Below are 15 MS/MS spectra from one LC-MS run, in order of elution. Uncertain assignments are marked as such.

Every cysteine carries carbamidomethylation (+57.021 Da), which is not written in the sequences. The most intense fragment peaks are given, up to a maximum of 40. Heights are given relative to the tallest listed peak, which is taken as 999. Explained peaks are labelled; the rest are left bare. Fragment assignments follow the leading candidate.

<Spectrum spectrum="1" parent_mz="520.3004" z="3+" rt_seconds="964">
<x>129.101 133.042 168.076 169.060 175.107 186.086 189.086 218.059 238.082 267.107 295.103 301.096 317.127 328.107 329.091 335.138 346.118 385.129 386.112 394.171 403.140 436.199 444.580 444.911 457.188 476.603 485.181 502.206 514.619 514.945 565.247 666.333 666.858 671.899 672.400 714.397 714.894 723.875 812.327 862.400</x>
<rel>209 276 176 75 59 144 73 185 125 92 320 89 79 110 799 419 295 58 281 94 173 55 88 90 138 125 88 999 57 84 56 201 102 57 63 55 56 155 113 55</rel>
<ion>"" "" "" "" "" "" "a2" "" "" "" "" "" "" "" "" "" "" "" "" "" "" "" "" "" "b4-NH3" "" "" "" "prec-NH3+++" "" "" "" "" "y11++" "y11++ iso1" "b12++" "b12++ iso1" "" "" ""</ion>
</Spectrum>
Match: SEKERQIKKQTAL (prob. 60%); else anything else (prob. 40%)

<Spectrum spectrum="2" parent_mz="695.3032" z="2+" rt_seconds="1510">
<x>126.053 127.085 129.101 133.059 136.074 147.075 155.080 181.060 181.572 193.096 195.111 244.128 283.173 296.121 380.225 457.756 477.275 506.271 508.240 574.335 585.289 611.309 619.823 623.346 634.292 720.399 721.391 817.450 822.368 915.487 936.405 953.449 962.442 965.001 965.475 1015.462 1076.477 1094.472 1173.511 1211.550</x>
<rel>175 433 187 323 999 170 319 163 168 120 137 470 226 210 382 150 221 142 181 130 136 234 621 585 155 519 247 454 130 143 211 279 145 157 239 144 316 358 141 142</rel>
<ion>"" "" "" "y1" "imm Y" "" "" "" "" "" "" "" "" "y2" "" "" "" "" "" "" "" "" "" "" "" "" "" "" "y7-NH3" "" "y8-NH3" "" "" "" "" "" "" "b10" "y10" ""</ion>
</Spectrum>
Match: ESGYNTRATNYN (prob. 90%)
Modified residues: none
Mass error: -2.7 ppm
Bond coverage: 3 of 11
Likely co-fragmented peptide: GPPQQGGHQQGPPPPPPGKPQ (3+, m/z 695.02): y1 147.075, b2 155.080, y2 244.128, y6 623.346, y7 720.399, y8 817.450, b10 1015.462

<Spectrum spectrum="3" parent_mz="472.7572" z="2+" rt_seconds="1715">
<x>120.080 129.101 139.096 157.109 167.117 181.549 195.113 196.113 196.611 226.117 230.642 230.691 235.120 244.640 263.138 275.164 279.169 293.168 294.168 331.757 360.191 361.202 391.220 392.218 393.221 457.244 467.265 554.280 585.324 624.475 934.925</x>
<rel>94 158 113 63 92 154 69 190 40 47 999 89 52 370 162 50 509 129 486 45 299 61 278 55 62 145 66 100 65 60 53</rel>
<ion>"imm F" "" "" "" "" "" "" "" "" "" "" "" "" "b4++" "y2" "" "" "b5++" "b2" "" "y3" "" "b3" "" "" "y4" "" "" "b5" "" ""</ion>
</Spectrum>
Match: RHPPPPPF (prob. 99%)
Modified residues: none
Mass error: -3.1 ppm
Bond coverage: 5 of 7

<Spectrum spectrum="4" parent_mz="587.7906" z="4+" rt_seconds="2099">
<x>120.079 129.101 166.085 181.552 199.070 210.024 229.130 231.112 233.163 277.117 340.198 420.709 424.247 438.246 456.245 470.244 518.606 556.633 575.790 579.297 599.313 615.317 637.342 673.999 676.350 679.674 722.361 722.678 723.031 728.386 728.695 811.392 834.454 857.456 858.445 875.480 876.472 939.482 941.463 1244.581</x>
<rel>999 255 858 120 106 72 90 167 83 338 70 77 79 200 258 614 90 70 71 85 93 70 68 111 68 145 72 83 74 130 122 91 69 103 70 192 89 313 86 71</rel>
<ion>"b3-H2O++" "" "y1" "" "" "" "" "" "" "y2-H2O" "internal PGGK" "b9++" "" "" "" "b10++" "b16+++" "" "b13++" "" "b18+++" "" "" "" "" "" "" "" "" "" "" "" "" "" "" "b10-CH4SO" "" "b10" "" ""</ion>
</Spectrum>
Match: KAGKGM[Oxidation]HGGVPGGKQFIENGSEF (prob. 90%)
Modified residues: oxidation on M6
Mass error: -2.0 ppm
Bond coverage: 6 of 22

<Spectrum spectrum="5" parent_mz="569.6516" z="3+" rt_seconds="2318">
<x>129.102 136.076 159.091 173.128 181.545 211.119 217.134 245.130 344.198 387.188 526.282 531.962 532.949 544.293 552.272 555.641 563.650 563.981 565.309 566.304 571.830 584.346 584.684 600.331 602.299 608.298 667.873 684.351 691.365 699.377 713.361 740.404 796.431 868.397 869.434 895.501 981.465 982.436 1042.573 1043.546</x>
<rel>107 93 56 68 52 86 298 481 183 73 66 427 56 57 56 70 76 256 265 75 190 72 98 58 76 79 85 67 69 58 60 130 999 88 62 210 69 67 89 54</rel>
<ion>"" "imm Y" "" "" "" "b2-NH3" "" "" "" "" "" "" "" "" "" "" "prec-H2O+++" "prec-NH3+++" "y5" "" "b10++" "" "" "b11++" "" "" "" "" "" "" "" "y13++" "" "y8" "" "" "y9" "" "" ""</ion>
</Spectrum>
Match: ARTLKRLGMDGYRGI (prob. 90%)
Modified residues: none
Mass error: -4.7 ppm
Bond coverage: 5 of 14

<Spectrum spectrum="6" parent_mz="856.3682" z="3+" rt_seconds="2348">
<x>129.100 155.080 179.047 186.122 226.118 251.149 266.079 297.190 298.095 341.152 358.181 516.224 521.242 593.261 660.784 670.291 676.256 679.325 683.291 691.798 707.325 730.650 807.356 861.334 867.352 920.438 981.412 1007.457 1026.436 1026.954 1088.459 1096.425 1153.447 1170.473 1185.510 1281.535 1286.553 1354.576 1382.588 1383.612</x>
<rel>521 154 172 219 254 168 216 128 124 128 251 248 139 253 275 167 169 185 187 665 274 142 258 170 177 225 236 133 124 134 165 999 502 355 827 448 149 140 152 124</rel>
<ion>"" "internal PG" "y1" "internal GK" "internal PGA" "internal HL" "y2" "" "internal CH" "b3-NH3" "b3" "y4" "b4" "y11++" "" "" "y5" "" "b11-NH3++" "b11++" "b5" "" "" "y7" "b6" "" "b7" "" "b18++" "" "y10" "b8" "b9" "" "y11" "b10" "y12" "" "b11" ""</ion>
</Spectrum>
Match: NSRYWCNDGKTPGAVNACHLSC (prob. 99%)
Modified residues: only the fixed ones
Mass error: -2.8 ppm
Bond coverage: 15 of 21

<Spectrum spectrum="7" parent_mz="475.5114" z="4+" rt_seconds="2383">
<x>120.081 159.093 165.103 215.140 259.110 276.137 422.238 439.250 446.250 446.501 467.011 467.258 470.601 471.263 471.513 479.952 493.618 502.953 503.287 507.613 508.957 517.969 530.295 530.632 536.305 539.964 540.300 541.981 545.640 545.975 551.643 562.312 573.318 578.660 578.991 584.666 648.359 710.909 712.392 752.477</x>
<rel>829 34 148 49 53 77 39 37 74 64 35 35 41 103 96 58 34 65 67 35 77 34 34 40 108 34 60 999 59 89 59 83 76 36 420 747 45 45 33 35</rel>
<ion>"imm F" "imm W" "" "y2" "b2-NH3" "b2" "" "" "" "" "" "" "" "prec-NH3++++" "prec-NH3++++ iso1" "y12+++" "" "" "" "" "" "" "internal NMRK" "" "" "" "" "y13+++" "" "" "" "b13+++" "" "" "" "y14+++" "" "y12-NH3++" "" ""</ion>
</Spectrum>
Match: FQWQRNMRKVRGPPV (prob. 90%)
Modified residues: none
Mass error: -2.4 ppm
Bond coverage: 4 of 14

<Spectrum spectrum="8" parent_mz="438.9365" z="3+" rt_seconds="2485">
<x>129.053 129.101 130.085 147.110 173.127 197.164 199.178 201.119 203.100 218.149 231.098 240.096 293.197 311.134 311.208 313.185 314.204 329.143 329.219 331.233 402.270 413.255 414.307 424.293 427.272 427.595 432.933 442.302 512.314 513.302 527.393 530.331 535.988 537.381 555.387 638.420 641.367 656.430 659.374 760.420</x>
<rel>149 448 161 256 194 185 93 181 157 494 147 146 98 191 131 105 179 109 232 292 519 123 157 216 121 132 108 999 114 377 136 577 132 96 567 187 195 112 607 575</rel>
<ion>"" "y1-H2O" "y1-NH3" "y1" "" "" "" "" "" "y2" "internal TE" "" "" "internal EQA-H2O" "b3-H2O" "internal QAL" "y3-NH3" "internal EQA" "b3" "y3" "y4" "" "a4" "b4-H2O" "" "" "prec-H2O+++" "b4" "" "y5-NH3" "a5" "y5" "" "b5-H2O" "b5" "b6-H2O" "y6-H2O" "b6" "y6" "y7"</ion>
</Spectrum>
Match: KSILLTEQALAK (prob. 99%)
Modified residues: none
Mass error: -3.2 ppm
Bond coverage: 9 of 11

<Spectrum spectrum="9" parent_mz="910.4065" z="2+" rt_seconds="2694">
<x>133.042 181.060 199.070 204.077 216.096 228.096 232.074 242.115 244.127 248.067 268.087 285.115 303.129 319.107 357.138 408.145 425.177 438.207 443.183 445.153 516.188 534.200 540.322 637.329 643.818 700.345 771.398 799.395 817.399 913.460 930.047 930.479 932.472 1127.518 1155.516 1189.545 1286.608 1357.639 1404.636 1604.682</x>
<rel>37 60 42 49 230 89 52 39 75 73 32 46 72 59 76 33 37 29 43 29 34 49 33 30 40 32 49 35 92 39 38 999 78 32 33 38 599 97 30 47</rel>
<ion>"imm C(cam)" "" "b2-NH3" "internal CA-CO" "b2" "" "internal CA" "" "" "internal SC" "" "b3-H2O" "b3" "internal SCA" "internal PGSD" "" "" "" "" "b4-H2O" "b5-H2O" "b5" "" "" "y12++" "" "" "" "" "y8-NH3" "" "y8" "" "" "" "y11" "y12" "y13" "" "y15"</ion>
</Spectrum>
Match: SQSCAPGSDPRSNLCAL (prob. 90%)
Modified residues: only the fixed ones
Mass error: -0.2 ppm
Bond coverage: 6 of 16

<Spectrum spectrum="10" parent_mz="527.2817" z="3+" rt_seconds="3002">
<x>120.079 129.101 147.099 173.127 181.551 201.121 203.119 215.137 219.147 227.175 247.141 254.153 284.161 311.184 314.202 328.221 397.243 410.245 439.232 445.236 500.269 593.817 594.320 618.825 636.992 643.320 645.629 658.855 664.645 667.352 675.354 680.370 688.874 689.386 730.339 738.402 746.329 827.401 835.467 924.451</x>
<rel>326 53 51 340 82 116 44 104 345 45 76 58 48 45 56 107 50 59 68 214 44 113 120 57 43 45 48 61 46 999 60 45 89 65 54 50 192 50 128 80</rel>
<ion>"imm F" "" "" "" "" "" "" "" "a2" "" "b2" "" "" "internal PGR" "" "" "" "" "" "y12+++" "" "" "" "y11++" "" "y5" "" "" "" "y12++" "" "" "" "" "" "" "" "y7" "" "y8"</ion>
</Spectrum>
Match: FVPGRVPPSSFSRF (prob. 90%)
Modified residues: none
Mass error: -4.7 ppm
Bond coverage: 5 of 13

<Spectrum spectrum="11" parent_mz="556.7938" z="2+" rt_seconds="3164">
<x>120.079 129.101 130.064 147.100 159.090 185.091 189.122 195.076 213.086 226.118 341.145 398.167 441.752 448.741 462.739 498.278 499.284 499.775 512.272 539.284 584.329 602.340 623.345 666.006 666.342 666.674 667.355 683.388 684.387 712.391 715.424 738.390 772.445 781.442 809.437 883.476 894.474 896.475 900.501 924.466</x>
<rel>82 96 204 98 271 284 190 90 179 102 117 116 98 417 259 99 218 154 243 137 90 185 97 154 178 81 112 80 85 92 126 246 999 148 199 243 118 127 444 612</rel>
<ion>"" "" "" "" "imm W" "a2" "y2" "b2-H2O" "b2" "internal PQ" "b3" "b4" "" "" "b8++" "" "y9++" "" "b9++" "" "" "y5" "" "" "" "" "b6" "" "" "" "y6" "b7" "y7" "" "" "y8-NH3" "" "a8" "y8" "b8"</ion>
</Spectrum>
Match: DPQGIRAWVA (prob. 99%)
Modified residues: none
Mass error: -3.9 ppm
Bond coverage: 9 of 9

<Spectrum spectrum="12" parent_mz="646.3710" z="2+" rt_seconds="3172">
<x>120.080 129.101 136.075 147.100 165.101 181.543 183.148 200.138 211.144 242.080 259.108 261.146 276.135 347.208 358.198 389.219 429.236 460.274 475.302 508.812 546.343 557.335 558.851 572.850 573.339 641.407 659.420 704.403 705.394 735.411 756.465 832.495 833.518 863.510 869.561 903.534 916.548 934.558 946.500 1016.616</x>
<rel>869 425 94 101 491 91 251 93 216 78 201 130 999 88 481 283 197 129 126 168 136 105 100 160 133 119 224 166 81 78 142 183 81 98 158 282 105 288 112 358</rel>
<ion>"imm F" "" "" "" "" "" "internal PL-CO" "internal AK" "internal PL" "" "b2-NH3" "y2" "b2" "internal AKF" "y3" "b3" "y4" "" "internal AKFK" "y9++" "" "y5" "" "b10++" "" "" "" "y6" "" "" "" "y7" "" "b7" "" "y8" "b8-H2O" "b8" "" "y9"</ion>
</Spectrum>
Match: FQLAKFKAPLE (prob. 99%)
Modified residues: none
Mass error: -4.8 ppm
Bond coverage: 9 of 10

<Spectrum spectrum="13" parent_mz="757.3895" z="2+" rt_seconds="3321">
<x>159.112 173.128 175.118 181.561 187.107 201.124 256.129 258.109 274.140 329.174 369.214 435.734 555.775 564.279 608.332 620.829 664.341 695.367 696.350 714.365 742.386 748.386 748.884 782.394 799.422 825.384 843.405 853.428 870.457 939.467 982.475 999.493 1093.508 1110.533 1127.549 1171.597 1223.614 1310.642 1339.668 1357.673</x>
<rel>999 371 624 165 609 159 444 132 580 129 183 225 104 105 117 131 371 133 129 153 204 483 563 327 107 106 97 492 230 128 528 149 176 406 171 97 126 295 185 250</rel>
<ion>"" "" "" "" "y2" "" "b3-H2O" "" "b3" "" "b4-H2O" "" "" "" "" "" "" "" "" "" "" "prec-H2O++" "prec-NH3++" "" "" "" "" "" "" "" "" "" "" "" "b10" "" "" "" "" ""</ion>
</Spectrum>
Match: ATTICLLPPCISPA (prob. 60%); else anything else (prob. 40%)

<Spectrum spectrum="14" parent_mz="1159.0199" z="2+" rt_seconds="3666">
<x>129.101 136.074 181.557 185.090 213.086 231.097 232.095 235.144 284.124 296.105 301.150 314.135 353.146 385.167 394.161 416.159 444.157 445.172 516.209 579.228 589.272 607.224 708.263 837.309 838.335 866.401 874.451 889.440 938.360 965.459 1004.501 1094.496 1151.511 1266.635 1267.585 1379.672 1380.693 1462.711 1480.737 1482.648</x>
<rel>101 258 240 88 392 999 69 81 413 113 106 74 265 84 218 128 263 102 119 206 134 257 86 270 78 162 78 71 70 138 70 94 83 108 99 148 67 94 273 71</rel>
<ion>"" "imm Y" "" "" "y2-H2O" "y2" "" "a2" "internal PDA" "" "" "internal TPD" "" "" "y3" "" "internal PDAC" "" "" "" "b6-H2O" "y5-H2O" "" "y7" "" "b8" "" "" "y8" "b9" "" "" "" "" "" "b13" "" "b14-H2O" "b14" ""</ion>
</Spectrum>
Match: VYGGETKMVETALTPDACYPD (prob. 90%)
Modified residues: only the fixed ones
Mass error: -1.6 ppm
Bond coverage: 6 of 20

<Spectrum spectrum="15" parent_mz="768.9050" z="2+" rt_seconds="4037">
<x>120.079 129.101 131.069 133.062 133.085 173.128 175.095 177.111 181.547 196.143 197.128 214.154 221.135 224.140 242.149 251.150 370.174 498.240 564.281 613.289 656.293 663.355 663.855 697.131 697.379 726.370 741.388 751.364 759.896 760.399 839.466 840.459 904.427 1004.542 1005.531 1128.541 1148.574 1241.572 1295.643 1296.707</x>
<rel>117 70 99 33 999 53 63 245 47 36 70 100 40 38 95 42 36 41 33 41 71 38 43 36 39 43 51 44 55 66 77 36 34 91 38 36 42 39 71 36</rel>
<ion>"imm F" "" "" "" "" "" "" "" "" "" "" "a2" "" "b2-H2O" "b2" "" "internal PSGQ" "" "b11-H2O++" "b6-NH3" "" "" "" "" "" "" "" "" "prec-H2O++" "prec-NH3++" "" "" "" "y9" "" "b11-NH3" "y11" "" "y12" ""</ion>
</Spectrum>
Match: QLFGSPSGQKDLLF (prob. 60%); else anything else (prob. 40%)

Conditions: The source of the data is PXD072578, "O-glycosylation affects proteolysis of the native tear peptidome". Origin (species): Homo sapiens. Endogenous (native) tear fluid peptides were profiled to characterise circulating O-glycopeptides and how O-glycan proximity affects proteolytic cleavage. Tear fluid from two individual donors and one pooled sample was analysed label-free without enzymatic digestion. The sample: material: tear fluid; extract: endogenous peptides (10 kDa filtrate). Was there a digestion step? No, the peptides were measured without protease treatment. Fragmentation: HCD; instrument: Orbitrap Eclipse.